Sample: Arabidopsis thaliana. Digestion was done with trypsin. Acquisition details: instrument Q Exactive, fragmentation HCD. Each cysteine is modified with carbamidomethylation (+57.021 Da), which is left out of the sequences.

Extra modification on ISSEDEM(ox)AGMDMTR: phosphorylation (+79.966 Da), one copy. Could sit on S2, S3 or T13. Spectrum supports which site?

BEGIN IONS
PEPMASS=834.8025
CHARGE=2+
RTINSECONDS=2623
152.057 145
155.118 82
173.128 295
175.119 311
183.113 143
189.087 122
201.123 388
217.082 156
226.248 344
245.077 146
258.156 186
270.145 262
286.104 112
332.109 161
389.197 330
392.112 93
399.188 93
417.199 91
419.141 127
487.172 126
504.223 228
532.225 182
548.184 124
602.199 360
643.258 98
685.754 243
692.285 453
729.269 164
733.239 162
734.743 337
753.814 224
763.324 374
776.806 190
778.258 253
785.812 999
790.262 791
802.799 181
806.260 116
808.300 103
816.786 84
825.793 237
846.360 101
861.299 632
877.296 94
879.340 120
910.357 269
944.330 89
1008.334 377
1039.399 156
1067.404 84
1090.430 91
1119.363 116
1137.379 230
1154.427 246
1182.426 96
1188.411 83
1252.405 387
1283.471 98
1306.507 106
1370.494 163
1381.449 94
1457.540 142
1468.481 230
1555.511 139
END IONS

T13 carries the modification: ISSEDEM(ox)AGMDMT(ph)R. With the modification on T13 there is a fit to y6+ at 790.262, y7+ at 861.299 and y10+ at 1252.405; with it on S3 there is not. The ions b2+ at 201.123, y6+ at 790.262 and y7+ at 861.299 fit T13 and not S2.

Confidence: near certain
Explained peaks: 175.12 (y1+), 487.17 (y3+), 602.20 (y4+), 733.24 (y5+), 790.26 (y6+), 861.30 (y7+), 1008.33 (y8+), 1137.38 (y9+), 1252.41 (y10+), 1381.45 (y11+), 1468.48 (y12+), 734.74 (y12++), 1555.51 (y13+), 778.26 (y13++), 201.12 (b2+), 417.20 (b4+), 532.23 (b5+), 808.30 (b7+), 879.34 (b8+), 1067.40 (b10+), 1182.43 (b11+), 258.16 (y2-H3PO4+), 389.20 (y3-H3PO4+), 504.22 (y4-H3PO4+), 692.29 (y6-H3PO4+), 763.32 (y7-H3PO4+), 910.36 (y8-H3PO4+), 1039.40 (y9-H3PO4+), 1119.36 (y9-H2O+), 1154.43 (y10-H3PO4+), 1188.41 (y10-CH4SO+), 1283.47 (y11-H3PO4+), 1370.49 (y12-H3PO4+), 685.75 (y12-H3PO4++), 1457.54 (y13-H3PO4+), 729.27 (y13-H3PO4++), 183.11 (b2-H2O+), 270.15 (b3-H2O+), 399.19 (b4-H2O+), 643.26 (b6-H2O+), 173.13 (a2+), 785.81 (p-H3PO4++), 802.80 (p-CH4SO++), 825.79 (p-H2O++), 189.09 (internal SE-CO), 217.08 (internal SE), 245.08 (internal ED), 332.11 (internal SED), 392.11 (internal DEM(ox)), 419.14 (internal SSED)